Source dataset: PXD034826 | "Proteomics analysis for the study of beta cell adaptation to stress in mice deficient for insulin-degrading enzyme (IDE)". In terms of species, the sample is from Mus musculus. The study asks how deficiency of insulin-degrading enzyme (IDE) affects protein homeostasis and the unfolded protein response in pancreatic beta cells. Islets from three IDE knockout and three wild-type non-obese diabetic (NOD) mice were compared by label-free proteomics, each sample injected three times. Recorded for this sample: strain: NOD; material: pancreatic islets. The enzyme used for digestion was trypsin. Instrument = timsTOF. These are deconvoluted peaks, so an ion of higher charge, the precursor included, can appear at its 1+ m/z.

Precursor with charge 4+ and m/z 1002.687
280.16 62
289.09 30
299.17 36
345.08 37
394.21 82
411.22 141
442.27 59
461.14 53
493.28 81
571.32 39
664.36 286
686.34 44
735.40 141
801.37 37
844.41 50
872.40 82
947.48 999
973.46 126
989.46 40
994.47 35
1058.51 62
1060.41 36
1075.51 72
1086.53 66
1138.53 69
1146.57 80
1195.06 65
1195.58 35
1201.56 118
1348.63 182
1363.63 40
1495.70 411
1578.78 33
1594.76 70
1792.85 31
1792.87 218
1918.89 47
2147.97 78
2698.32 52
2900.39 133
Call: none found